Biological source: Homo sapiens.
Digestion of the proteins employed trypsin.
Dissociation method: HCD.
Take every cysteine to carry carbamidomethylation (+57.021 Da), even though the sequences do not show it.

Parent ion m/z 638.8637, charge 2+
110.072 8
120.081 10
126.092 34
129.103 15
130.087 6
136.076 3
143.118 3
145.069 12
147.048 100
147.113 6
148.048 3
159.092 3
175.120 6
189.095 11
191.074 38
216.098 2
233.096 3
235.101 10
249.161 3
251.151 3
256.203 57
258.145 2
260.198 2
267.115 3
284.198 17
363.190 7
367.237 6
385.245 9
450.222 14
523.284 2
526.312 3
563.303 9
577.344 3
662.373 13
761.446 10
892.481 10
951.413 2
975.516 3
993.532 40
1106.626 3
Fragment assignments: 129.103 [y1-18], 130.087 [y1-17], 143.118 [a1], 147.113 [y1], 233.096 [int(TM)], 256.203 [a2], 258.145 [y2-18], 284.198 [b2], 363.190 [y3], 367.237 [b3-18], 385.245 [b3], 450.222 [y4], 563.303 [y5], 662.373 [y6], 761.446 [y7], 892.481 [y8], 975.516 [y9-18], 993.532 [y9], 1106.626 [y10]
Putative peptide: (ac)-KLTMVVLSSEK - 55%; else K(ac)LTMVVLSSEK - 45%
The site of the modification is ambiguous.
Precursor neutral mass: 1275.713 Da